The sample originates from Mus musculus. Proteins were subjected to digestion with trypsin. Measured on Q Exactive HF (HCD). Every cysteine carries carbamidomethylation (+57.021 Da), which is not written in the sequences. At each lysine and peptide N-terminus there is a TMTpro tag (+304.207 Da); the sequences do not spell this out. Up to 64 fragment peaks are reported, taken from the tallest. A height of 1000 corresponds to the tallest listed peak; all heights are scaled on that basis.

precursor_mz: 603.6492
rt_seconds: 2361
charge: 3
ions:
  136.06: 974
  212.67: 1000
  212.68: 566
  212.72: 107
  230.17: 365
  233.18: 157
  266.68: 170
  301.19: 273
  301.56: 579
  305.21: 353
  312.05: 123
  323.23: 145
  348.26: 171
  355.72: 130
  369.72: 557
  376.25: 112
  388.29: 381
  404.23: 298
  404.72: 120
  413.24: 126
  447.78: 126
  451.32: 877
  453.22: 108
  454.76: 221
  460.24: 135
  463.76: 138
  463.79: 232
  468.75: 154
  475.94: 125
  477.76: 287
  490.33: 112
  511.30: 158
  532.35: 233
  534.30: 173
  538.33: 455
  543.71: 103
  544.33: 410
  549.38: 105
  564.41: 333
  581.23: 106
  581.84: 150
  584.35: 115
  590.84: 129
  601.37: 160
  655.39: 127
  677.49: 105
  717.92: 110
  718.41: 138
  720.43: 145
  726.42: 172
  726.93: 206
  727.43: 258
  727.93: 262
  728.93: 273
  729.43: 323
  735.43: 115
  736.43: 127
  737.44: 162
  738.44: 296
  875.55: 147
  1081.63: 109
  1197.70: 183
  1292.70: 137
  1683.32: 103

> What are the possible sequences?
ARS(+79.97)HS(+79.97)ELLK - 0.99

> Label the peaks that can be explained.
- 451.32: y1
- 564.41: y2
- 677.49: y3
- 376.25: b1
- 532.35: b2
- 266.68: b2^2
- 875.55: y5-H3PO4
- 601.37: b3-H3PO4
- 301.19: b3-H3PO4^2
- 738.44: b4-H3PO4
- 369.72: b4-H3PO4^2
- 453.22: b5-H3PO4^2
- 348.26: a1
- 305.21: tag ion